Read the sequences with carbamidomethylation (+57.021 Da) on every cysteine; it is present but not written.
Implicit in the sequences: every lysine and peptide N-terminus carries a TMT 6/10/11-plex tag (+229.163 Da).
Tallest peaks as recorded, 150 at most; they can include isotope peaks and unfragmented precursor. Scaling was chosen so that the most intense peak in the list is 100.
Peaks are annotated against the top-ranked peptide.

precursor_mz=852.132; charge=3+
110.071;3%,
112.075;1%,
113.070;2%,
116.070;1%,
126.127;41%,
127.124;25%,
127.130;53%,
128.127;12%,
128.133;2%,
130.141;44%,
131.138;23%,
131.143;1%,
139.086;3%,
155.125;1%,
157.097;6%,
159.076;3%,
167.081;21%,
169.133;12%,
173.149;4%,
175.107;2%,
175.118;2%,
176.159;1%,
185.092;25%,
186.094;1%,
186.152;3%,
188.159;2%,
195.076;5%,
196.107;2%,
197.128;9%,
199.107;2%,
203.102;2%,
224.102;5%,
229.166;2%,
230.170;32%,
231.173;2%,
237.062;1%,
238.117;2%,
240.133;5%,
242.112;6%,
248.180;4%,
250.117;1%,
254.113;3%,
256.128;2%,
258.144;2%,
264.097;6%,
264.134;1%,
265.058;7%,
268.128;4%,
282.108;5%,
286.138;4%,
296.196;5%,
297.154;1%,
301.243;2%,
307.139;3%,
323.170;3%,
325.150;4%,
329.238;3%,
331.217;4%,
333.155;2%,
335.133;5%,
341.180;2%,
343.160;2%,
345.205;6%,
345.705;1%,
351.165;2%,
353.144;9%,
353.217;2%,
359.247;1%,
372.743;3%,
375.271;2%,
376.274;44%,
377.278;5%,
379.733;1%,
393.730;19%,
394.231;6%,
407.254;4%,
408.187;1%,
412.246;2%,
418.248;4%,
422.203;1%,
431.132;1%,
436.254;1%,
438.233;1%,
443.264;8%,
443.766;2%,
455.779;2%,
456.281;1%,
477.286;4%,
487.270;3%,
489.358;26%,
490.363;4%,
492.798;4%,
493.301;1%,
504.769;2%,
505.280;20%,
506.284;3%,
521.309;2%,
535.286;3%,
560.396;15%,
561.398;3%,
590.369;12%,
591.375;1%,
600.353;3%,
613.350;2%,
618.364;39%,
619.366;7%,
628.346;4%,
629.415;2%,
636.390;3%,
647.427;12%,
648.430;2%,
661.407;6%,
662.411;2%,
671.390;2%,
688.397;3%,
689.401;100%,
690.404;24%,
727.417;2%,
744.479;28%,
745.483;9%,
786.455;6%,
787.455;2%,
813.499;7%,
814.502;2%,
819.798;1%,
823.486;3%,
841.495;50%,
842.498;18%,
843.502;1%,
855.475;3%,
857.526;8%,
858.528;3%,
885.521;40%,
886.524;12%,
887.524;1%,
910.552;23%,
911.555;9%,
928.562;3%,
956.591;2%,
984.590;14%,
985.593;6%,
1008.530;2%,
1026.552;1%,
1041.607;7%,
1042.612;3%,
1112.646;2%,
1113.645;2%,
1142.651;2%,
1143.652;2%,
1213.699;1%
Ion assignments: 376.274 -> y1 +K, 489.358 -> y2 +I, 560.396 -> y3 +A, 647.427 -> y4 +S, 744.479 -> y5 +P, 372.743 -> y5^2+, 1008.530 -> y7 +PS[+79.9663], 504.769 -> y7^2+, 331.217 -> b1 +T, 418.248 -> b2 +S, 505.280 -> b3 +S, 618.364 -> b4 +L, 689.401 -> b5 +A, 786.455 -> b6 +P, 885.521 -> b7 +V, 984.590 -> b8 +V, 1041.607 -> b9 +G, 1142.651 -> b10 +T, 359.247 -> y1-17, 629.415 -> y4-18, 813.499 -> y6-98, 407.254 -> y6-98^2+, 910.552 -> y7-98, 455.779 -> y7-98^2+, 1112.646 -> y9-98, 1213.699 -> y10-98, 487.270 -> b3-18, 600.353 -> b4-18, 671.390 -> b5-18, 477.286 -> a3, 590.369 -> a4, 661.407 -> a5, 857.526 -> a7, 956.591 -> a8, 157.097 -> int VG, 159.076 -> int GT, 167.081 -> int PS-18, 169.133 -> int PV-28, 175.107 -> int TT-28, 185.092 -> int PS, 197.128 -> int PV, 199.107 -> int TP, 203.102 -> int TT, 237.062 -> int PS[+79.9663]-28, 238.117 -> int PSA-18, 240.133 -> int VGT-18, 256.128 -> int PSA, 258.144 -> int VGT, 265.058 -> int PS[+79.9663], 296.196 -> int PVV, 353.217 -> int PVVG, 230.170 -> tag ion, 126.127 -> tag reporter, 127.124 -> tag reporter, 127.130 -> tag reporter, 128.127 -> tag reporter, 128.133 -> tag reporter, 130.141 -> tag reporter, 131.138 -> tag reporter, 131.143 -> tag reporter, 186.094 -> int PS M+1, 231.173 -> tag ion M+1, 377.278 -> y1 M+1, 456.281 -> y7-98^2+ M+1, 490.363 -> y2 M+1, 506.284 -> b3 M+1, 561.398 -> y3 M+1, 591.375 -> a4 M+1, 619.366 -> b4 M+1, 648.430 -> y4 M+1, 662.411 -> a5 M+1, 690.404 -> b5 M+1, 745.483 -> y5 M+1, 787.455 -> b6 M+1, 814.502 -> y6-98 M+1, 858.528 -> a7 M+1, 886.524 -> b7 M+1, 887.524 -> b7 M+2, 911.555 -> y7-98 M+1, 985.593 -> b8 M+1, 1042.612 -> b9 M+1, 1113.645 -> y9-98 M+1, 1143.652 -> b10 M+1
Sequence: TSSLAPVVGTTTTTPS[+79.9663]PSAIK
Match probability: 0.99
Molecular formula: C103[13C]8H191N24[15N]2O39P | Calculated mass: 2553.3708 Da | Backbone bonds with an ion: 16 of 20 | Precursor neutral mass: 2553.374 Da | Order taken from the database: P15-S16

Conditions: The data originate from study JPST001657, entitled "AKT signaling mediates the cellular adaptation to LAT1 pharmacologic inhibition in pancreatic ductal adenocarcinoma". The analysed material came from Homo sapiens. Protease for the digest: trypsin. Run on Q Exactive.